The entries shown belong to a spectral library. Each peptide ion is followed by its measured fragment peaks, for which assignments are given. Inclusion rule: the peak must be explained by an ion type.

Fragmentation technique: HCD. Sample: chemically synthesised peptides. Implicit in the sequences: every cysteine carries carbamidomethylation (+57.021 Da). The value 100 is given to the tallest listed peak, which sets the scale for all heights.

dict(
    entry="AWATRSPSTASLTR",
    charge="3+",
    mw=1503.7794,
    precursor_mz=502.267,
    peak_list={112.087: (2, "imm. R-NH3"), 145.097: (3, "int AT-CO"), 158.093: (2, "y1-NH3+"), 159.092: (10, "imm. W"), 173.092: (3, "int AT"), 175.119: (12, "y1+"), 230.129: (25, "a2+"), 258.124: (14, "b2+"), 259.142: (5, "y2-NH3+"), 276.167: (3, "y2+"), 329.194: (5, "int ATR"), 389.252: (3, "y3+"), 416.224: (3, "int ATRS"), 476.283: (12, "y4+"), 529.784: (2, "y10-NH3++"), 538.296: (3, "y10++"), 547.320: (8, "y5+"), 579.818: (2, "y11-H2O++"), 588.821: (16, "y11++"), 615.334: (13, "y12-H2O++"), 624.339: (100, "y12++"), 648.369: (6, "y6+"), 717.379: (7, "y13++"), 735.401: (4, "y7+"), 832.452: (12, "y8+"), 901.476: (2, "y9-H2O+"), 919.485: (8, "y9+"), 1058.561: (2, "y10-NH3+")}
)
Estimated confidence: near certain